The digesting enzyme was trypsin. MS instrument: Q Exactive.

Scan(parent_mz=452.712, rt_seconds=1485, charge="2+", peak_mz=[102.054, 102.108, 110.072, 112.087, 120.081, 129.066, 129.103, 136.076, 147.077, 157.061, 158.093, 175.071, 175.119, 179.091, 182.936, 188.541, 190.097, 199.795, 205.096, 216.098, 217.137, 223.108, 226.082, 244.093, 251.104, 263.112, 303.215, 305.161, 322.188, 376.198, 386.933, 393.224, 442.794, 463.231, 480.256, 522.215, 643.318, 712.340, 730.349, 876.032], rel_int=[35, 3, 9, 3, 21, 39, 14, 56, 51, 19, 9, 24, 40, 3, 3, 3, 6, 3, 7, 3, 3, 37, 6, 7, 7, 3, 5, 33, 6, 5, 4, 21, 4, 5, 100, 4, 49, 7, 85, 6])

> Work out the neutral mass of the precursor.
903.409 Da, calculated as (m/z − 1.00728) × 2.

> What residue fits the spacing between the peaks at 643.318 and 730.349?
A difference of 87.031 is observed; it matches serine (S), residue mass 87.032.

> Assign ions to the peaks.
175.12  y1
322.19  y2
393.22  y3
480.26  y4
643.32  y5
730.35  y6
175.07  b2
158.09  y1-17
305.16  y2-17
376.20  y3-17
463.23  y4-17
712.34  y6-18
157.06  b2-18
244.09  b3-18
147.08  a2
223.11  int. SY-28
251.10  int. SY
112.09  imm(R-17)
120.08  imm(F)
136.08  imm(Y)

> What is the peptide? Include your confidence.
1. SSSYSAFR - 0.99

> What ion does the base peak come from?
At m/z 480.256: y4, corresponding to the last 4 residues (SAFR), charge 1+.

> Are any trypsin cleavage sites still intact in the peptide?
Zero.

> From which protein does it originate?
TPR protein (TPE_1922, S6A4F4, Treponema pedis), residues 118 to 125.